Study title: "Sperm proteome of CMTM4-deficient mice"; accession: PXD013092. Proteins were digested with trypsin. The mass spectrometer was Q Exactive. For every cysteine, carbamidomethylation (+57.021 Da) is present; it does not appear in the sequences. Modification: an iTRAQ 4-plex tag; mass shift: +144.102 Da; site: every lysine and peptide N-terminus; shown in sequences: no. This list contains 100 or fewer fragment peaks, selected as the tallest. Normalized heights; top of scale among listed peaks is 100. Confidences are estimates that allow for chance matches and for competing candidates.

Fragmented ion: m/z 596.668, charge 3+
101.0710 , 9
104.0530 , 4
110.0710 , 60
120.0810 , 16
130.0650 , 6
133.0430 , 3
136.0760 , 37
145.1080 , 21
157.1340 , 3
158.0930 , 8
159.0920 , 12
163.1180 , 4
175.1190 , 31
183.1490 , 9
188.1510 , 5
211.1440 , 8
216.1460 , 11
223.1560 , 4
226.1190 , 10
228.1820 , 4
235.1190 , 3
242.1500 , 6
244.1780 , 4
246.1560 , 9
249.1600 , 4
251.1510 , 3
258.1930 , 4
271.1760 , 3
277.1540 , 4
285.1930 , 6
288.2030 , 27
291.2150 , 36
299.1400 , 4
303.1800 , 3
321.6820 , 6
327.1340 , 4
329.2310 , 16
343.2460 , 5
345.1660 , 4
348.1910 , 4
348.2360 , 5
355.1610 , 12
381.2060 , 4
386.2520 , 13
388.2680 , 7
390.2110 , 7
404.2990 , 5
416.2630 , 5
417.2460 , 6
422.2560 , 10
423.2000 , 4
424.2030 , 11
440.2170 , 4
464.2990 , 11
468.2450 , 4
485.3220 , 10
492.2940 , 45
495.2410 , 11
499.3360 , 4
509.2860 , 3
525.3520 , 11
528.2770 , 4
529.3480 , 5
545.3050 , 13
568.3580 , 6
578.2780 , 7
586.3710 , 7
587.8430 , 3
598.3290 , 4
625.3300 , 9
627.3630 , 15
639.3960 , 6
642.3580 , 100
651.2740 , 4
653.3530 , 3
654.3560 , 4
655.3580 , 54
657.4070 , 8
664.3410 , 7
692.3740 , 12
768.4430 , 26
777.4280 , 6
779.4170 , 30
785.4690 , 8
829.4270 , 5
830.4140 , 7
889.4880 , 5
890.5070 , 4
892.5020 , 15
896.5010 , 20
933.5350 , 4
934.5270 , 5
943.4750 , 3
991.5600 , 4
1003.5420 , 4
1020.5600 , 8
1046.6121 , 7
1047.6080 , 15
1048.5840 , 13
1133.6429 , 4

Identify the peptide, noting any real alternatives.
- ALYYLQIHPQELR: 0.99

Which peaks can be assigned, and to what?
101.07 is Q immonium | 110.07 is H immonium | 136.08 is Y immonium | 145.11 is tag ion | 158.09 is y1-NH3 | 175.12 is y1 | 188.15 is a1 | 216.15 is b1 | 223.16 is int(IH-CO) | 226.12 is int(PQ) | 235.12 is int(HP) | 242.15 is int(LQ) | 249.16 is int(LY-CO) | 251.15 is int(IH) | 271.18 is y2-NH3 | 277.15 is int(LY) | 288.20 is y2 | 299.14 is int(YY-CO) | 321.68 is y5^2 | 327.13 is int(YY) | 329.23 is b2 | 355.16 is int(PQE) | 381.21 is y6-H2O^2 | 390.21 is y6^2 | 417.25 is y3 | 440.22 is int(LYY) | 464.30 is a3 | 468.25 is int(PQEL) | 492.29 is b3 | 528.28 is y4-NH3 | 545.31 is y4 | 625.33 is y5-NH3 | 627.36 is a4 | 642.36 is y5 | 655.36 is b4 | 768.44 is b5 | 779.42 is y6 | 892.50 is y7 | 896.50 is b6 | 1003.54 is y8-NH3 | 1020.56 is y8 | 1133.64 is y9

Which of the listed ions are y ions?
y1, y2, y3, y4, y5, y6, y7, y8 and y9.

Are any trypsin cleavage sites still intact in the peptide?
It has none.